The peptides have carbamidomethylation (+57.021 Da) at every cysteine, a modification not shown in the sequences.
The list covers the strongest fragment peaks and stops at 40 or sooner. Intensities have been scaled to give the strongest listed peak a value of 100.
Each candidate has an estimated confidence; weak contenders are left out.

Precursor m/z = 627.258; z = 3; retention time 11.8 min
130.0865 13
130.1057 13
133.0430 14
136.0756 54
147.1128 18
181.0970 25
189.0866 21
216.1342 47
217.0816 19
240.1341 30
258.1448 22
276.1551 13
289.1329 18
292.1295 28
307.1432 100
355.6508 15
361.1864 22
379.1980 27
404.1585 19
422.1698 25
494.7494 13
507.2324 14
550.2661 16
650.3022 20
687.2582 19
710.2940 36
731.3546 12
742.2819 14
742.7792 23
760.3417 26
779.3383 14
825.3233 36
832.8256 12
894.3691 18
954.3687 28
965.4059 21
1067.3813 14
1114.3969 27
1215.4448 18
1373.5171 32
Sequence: SKYQGTTCEDCKDCK, 99%
Mods: only the fixed ones | Elemental formula: C73H118N22O30S3 | Theoretical neutral mass: 1878.7546 Da | Matched intensity: 72% | Taxon: Mytilus edulis | Neutral mass: 1878.752 Da | Order not fixed by the main ion series: S1-K2, G5-T6
Peak labels: 130.0865 = y1-NH3; 133.0430 = imm(C(cam)); 136.0756 = imm(Y); 147.1128 = y1; 181.0970 = b3-H2O^2+; 216.1342 = b2; 289.1329 = y2-H2O; 292.1295 = internal-YQ; 307.1432 = y2; 355.6508 = y5^2+; 361.1864 = b3-H2O; 379.1980 = b3; 404.1585 = y3-H2O; 422.1698 = y3; 550.2661 = y4; 687.2582 = y11^2+; 710.2940 = y5; 742.2819 = y12-H2O^2+; 742.7792 = y12-NH3^2+; 825.3233 = y6; 832.8256 = y13^2+; 954.3687 = y7; 1114.3969 = y8; 1215.4448 = y9; 1373.5171 = y11

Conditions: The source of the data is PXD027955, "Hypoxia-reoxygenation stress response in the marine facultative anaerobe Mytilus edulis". Organism of origin: Mytilus edulis. Conditions of this sample: material: digestive gland mitochondria; extract: phosphoprotein enrichment; treatment: normoxic control. Protein digestion was performed with trypsin. Analysis was carried out on Q Exactive.